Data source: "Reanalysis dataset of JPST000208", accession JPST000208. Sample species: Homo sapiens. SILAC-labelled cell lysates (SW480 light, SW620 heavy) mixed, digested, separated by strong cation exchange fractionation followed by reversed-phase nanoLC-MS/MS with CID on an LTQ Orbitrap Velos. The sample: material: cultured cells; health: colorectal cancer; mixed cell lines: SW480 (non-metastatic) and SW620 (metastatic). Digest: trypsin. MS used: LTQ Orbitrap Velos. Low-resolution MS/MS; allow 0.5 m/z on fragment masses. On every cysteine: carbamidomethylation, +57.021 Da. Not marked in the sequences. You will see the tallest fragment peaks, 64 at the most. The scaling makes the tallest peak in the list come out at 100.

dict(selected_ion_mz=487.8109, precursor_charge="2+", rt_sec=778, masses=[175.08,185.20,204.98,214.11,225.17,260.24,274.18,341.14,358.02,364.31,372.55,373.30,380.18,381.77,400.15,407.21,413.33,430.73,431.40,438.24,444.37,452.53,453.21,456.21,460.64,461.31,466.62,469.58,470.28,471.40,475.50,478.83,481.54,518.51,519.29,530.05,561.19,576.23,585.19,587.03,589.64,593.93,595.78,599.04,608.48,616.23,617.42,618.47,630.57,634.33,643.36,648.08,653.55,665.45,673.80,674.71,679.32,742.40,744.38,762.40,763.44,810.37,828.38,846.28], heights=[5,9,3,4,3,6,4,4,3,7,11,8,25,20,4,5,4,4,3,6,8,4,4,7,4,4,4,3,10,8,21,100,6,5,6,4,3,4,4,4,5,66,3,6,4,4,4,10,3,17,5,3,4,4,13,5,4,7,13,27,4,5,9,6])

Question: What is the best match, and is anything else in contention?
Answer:
1. LVKDMKIK (confidence 99%)

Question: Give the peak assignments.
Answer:
  185.20 a2
  341.14 b3
  381.77 y6^2+
  438.24 b4-H2O
  456.21 b4
  478.83 p-H2O^2+
  519.29 y4
  634.33 y5
  744.38 y6-H2O
  762.40 y6
  763.44 y6 13C
  810.37 b7-H2O
  828.38 b7

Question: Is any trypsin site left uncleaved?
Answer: After K3 and K6; 2 in total.

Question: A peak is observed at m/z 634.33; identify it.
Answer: The peak at m/z 634.33 is y5: the last 5 residues (DMKIK), charge 1+.

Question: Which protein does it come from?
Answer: Small ribosomal subunit protein uS5 (RPS2, P15880), residues 69 to 76.

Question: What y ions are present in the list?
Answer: y4, y5 and y6.